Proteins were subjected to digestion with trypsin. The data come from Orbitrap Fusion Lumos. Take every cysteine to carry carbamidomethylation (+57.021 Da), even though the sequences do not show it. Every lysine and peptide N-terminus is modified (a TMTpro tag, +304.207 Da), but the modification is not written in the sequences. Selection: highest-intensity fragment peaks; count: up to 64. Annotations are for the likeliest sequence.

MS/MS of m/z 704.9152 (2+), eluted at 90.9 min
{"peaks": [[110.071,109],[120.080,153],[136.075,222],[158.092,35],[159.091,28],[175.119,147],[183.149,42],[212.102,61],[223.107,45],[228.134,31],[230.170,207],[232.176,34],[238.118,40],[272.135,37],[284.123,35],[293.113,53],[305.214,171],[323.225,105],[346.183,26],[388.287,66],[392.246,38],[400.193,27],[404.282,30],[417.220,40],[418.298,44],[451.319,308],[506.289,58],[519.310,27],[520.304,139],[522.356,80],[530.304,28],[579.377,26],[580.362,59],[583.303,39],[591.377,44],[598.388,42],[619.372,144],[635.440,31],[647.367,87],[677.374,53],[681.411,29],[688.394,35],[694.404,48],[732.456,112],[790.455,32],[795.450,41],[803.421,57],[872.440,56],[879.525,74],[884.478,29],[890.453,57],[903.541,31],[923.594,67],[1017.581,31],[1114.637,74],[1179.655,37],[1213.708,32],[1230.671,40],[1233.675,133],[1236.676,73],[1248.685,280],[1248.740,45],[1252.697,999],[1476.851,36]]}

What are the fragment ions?
120.08 imm F
158.09 y(1)-NH3
175.12 y(1)
272.14 y(2)-NH3
305.21 whole tag
346.18 y(3)
392.25 b(1)
400.19 y(4)-NH3
417.22 y(4)
506.29 b(2)
530.30 y(5)
591.38 a(3)
619.37 b(3)
677.37 y(6)
732.46 b(4)
790.46 y(7)
879.53 b(5)
903.54 y(8)
1017.58 y(9)

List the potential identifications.
SNLIFLAGNR
ID confidence: 99%

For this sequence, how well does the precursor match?
Theoretical m/z 704.9152; mass error 0.0 ppm.

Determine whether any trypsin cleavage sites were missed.
None were missed.